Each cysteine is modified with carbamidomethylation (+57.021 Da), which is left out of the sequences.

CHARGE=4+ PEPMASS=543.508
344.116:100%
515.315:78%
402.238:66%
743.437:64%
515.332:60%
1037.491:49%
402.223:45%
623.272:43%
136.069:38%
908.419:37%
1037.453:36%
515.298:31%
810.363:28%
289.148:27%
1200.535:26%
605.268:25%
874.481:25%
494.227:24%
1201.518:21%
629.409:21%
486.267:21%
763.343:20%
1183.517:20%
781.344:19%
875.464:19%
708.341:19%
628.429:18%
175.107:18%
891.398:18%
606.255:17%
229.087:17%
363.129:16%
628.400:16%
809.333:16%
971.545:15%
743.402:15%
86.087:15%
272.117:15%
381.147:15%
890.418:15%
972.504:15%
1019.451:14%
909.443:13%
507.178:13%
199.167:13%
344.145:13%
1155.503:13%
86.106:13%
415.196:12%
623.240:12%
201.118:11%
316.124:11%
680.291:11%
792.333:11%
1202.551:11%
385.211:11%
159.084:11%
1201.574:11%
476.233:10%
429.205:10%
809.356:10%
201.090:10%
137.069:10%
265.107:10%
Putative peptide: ENHLEWVEYPMDILLNR (0.50) / ENHLEWVEYPMDILINR (0.50)
Mass alone cannot separate the I and L versions.
Precursor neutral mass: 2170.003 Da
Ions assigned for the first candidate: b3 381.147, y3-NH3 385.211, y3 402.238, internal-EWV 415.196, b4-H2O 476.233, y8^2 486.267, b4 494.227, y4 515.332, b5-H2O 605.268, b5-NH3 606.255, b5 623.272, y5 628.400, y6 743.437, b6-NH3 792.333, b6 809.356, y7 874.481, b7-H2O 890.418, b7-NH3 891.398, b7 908.419, y8 971.545, b8-H2O 1019.451, b8 1037.453, b9-NH3 1183.517, b9 1200.535

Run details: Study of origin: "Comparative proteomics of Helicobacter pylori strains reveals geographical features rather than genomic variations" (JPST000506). Protein cleavage by trypsin.